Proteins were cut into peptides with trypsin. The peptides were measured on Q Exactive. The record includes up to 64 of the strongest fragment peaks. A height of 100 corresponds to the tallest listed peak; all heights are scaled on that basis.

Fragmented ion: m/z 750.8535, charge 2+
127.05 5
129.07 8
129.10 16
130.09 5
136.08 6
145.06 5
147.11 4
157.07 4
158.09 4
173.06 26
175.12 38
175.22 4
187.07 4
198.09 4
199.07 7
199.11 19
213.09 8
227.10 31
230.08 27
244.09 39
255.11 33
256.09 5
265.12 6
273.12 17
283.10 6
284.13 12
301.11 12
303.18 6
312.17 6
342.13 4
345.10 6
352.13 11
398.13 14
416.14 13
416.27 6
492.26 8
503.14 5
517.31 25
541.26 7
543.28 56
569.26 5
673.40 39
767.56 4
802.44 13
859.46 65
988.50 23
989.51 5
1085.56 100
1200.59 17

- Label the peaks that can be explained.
  175.12 [y1 +R], 303.18 [y2 +Q], 416.27 [y3 +L], 517.31 [y4 +T], 673.40 [y6 +GV], 802.44 [y7 +E], 859.46 [y8 +G], 988.50 [y9 +E], 1085.56 [y10 +P], 543.28 [y10²⁺], 1200.59 [y11 +D], 173.06 [b2 +GD], 230.08 [b3 +G], 301.11 [b4 +A], 416.14 [b5 +D], 158.09 [y1-NH3], 283.10 [b4-H2O], 398.13 [b5-H2O], 145.06 [a2], 273.12 [a4], 129.07 [internal GA], 187.07 [internal AD], 199.11 [internal PE-CO], 213.09 [internal DP], 227.10 [internal PE], 244.09 [internal DGA], 284.13 [internal ADP], 342.13 [internal DPE]

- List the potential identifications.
  GDGADPEGEGVTLQR [almost certain, 99%]

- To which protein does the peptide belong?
  Large neutral amino acids transporter small subunit 1 (Slc7a5, Q9Z127), residues 35 to 49.

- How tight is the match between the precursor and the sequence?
  Error in ppm: +4.8 (calculated m/z 750.8499).